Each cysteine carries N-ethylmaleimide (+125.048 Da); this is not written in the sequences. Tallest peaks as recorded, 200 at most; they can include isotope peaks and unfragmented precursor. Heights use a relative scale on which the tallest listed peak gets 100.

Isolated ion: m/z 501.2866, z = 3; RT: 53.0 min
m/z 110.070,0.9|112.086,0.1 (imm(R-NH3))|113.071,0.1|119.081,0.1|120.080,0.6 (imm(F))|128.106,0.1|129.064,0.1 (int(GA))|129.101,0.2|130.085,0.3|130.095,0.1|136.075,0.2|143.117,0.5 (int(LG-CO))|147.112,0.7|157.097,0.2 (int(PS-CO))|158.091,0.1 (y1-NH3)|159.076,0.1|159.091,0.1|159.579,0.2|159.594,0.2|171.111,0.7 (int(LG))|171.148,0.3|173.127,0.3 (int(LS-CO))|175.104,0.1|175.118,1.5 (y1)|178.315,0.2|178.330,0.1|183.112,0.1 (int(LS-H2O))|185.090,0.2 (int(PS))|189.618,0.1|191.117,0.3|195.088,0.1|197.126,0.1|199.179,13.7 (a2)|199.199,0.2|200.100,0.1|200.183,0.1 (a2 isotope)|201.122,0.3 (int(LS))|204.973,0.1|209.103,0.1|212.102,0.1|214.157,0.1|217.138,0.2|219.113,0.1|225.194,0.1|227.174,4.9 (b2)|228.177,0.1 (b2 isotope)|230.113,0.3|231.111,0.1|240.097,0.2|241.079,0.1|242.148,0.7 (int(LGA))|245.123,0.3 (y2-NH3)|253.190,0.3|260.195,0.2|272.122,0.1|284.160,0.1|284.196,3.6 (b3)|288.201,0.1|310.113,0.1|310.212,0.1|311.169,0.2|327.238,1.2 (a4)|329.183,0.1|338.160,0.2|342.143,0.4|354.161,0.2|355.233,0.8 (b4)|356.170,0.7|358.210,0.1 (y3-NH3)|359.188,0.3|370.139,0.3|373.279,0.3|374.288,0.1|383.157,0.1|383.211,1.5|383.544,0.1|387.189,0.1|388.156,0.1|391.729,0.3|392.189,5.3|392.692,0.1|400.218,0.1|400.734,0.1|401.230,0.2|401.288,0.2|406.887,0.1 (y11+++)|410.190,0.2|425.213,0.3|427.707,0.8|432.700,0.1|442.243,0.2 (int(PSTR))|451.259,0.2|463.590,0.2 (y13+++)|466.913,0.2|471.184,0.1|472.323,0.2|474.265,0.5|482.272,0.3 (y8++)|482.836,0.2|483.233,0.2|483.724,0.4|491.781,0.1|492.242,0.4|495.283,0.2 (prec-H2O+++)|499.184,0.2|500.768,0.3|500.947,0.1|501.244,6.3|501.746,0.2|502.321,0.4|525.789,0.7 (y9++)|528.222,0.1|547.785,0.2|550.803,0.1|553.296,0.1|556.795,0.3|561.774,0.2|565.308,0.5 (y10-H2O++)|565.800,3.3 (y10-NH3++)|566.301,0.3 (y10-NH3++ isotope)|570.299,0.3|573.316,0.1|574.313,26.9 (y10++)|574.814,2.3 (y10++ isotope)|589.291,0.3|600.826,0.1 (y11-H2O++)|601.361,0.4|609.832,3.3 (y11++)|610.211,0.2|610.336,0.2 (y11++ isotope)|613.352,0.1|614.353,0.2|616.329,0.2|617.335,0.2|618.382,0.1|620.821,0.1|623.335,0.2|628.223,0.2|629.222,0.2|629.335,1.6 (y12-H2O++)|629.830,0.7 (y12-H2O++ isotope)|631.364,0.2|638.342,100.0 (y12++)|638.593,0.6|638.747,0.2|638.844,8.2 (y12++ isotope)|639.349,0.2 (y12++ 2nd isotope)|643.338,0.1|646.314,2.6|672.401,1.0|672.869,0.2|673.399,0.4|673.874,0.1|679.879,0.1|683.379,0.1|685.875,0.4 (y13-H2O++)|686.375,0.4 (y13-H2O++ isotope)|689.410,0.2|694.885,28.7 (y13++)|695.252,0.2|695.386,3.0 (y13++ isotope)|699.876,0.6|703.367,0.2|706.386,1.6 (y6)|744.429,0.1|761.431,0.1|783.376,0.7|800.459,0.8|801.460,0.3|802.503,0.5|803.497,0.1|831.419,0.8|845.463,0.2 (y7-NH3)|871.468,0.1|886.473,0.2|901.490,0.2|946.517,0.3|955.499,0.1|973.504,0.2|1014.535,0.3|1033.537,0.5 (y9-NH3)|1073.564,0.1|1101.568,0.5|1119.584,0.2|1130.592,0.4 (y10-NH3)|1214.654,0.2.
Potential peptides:
#1 ILGAPSTRPSFLSR - probable, 90%
Chemical formula: C67H112N20O19; Theoretical neutral mass: 1500.8413 Da; Error: -2.2 ppm; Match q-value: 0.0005; Measured neutral mass: 1500.838 Da

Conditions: Organisms in this study: Yarrowia lipolytica and Rhodotorula toruloides. Sample conditions: strain: IFO0880; material: cells; method: label-free data-dependent acquisition, Orbitrap Fusion Lumos. Protein cleavage by trypsin. The data were collected using HCD fragmentation.